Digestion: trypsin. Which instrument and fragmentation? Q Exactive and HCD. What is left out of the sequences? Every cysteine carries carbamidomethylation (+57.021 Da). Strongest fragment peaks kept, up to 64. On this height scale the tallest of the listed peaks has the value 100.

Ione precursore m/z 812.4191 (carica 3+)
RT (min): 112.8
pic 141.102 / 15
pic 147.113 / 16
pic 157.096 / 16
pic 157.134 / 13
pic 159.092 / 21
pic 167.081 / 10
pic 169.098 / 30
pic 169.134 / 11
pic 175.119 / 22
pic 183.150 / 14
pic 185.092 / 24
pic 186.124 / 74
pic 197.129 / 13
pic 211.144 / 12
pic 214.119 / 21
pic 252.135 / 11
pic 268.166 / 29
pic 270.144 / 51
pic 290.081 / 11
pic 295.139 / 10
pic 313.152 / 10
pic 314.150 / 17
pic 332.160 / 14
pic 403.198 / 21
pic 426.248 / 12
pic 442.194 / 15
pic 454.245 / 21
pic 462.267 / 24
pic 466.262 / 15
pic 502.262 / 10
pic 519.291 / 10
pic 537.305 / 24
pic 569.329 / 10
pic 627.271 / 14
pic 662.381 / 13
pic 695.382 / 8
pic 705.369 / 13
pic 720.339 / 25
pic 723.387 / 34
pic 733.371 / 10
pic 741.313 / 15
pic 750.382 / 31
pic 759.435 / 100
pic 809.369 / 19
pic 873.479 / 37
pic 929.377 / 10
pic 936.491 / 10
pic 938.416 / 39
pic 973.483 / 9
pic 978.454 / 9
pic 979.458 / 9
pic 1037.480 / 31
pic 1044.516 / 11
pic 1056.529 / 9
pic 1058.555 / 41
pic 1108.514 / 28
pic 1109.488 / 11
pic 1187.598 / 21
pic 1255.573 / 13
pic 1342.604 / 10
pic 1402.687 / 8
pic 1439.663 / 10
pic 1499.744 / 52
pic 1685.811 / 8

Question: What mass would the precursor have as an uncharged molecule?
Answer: 2434.235 Da, i.e. (m/z − 1.00728) × 3.

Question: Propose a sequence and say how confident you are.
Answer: NVPATPVAWPSQEGQNPSLSSIR
Probability correct: 0.99

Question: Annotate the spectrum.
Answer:
759.44: y(7)
186.12: a(2)
1499.74: y(14)
270.14: int(PAT)
1058.56: y(10)
873.48: y(8)
750.38: y(14)^2
268.17: int(VPA)
462.27: y(4)
537.31: int(PATPVA)
175.12: y(1)
454.25: int(PVAW)
1187.60: y(11)
214.12: b(2)
159.09: immonium W
442.19: int(PSQE)
627.27: int(PSQEGQ)
662.38: y(6)
252.14: int(PAT-H2O)
936.49: b(9)
313.15: int(PSQ)
295.14: int(PSQ-H2O)
1402.69: y(13)
1685.81: y(15)

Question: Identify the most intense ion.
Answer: The ion at m/z 759.435 is y(7), corresponding to the last 7 residues (PSLSSIR), charge 1+.

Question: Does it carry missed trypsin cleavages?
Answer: No site was missed.